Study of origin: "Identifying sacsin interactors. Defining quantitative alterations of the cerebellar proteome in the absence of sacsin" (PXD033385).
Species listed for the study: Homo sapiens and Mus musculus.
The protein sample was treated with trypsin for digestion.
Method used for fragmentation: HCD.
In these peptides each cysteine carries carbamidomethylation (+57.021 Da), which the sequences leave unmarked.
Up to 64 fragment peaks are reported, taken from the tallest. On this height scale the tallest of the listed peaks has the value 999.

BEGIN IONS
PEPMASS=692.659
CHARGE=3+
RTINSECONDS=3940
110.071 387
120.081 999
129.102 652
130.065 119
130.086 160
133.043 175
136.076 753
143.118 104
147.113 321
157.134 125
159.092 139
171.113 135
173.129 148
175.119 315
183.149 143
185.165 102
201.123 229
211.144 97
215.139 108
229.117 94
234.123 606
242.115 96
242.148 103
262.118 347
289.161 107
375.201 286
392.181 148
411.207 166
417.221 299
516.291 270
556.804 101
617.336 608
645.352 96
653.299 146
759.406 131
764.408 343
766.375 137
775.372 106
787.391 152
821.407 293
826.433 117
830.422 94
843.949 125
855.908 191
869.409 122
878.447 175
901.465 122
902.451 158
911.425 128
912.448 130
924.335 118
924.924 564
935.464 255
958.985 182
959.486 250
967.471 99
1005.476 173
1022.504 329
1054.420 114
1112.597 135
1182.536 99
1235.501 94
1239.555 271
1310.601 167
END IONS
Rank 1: NFLYDIAGCSGNFTVQNR (0.99)
Theoretical neutral mass: 2074.9531 Da
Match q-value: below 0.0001
Protein match: GMP synthase [glutamine-hydrolyzing] (Gmps, Q3THK7)
Protein positions: 205-222
Measured neutral mass: 2074.955 Da
Stretches of unproven order: N1-F2, Y4-D5
Interpreted peaks: 120.081 = immonium F; 136.076 = immonium Y; 617.336 = y_5; 234.123 = a_2; 262.118 = b_2; 764.408 = y_6; 1022.504 = y_9; 175.119 = y_1; 417.221 = y_3; 375.201 = b_3; 1239.555 = y_11; 516.291 = y_4; 935.464 = y_8; 201.123 = TV internal; 133.043 = immonium C(cam); 878.447 = y_7; 1005.476 = y_9-NH3; 1310.601 = y_12; 392.181 = LYD internal; 173.129 = TV-CO internal; 653.299 = b_5; 766.375 = b_6; 289.161 = y_2; 242.148 = IAG internal; 1182.536 = y_10; 229.117 = DI internal